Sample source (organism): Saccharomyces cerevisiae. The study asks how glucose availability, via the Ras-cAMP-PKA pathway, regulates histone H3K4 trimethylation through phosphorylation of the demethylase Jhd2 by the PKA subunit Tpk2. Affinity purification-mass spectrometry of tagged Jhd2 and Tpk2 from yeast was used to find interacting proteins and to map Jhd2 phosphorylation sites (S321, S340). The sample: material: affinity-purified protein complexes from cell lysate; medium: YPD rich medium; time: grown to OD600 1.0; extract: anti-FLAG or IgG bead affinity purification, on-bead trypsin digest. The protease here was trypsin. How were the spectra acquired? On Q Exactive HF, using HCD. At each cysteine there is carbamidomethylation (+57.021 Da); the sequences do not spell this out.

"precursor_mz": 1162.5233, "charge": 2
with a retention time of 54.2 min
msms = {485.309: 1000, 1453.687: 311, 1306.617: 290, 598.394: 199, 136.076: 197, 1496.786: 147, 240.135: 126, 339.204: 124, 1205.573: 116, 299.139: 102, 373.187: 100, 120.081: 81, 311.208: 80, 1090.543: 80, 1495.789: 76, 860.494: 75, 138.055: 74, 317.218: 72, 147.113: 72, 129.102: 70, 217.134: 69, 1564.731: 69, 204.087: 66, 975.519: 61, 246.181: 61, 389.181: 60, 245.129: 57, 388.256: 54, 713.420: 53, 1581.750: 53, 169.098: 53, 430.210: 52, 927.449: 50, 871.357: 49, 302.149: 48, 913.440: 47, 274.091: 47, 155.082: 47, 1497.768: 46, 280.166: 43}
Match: YYDGPFQFTDDDFDIPAAVK - almost certain
Mods: none
Elemental formula: C109H146N22O35
Error: -0.0 ppm
Intensity explained: 85%
Bonds covered: 15 of 19
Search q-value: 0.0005
Protein: IML2-like protein YKR018C (YKR018C, P36114)
Location: 353-372
Taxon: Saccharomyces cerevisiae
Neutral mass: 2323.032 Da
Termini: one end was not made by the enzyme
Assignments: y1 (147.113), y2 (246.181), y3 (317.218), y4 (388.256), y5 (485.309), y6 (598.394), y7 (713.420), y8 (860.494), y9 (975.519), y10 (1090.543), y11 (1205.573), y12 (1306.617), y13 (1453.687), y14 (1581.750), y16++ (913.440), b7 (871.357), y1-H2O (129.102), y14-NH3 (1564.731), a2 (299.139), internal-GP (155.082), internal-PA (169.098), internal-PF-CO (217.134), internal-PAA (240.135), internal-PF (245.129), internal-GPF (302.149), internal-PAAV (339.204), internal-PFQ (373.187), internal-GPFQ (430.210), imm(F) (120.081), imm(Y) (136.076)